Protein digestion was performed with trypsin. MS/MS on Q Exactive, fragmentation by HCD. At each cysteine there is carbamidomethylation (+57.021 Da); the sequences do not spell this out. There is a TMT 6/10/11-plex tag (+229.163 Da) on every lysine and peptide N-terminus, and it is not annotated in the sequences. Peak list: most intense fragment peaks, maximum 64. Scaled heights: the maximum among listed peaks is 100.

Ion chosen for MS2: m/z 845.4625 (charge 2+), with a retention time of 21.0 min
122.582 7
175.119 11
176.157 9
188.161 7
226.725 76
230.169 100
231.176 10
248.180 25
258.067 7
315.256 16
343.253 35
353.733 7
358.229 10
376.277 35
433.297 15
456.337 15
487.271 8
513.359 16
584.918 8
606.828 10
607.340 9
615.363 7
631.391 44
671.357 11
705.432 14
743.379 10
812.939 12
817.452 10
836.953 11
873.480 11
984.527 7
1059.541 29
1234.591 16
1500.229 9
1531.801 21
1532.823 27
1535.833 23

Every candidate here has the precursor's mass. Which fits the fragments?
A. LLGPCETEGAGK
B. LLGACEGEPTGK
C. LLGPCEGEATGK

B, sequence LLGACEGEPTGK. The number of matched b and y ions is 6 for A, 10 for B and 6 for C.

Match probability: 99%
Labelled peaks:
mz,ion
230.169,whole tag
231.176,whole tag isotope
315.256,a1+
343.253,b1+
376.277,y1+
433.297,y2+
456.337,b2+
513.359,b3+
631.391,y4+
817.452,y6+
836.953,precursor-NH3++
873.480,b6+
1059.541,b8+
1234.591,y10+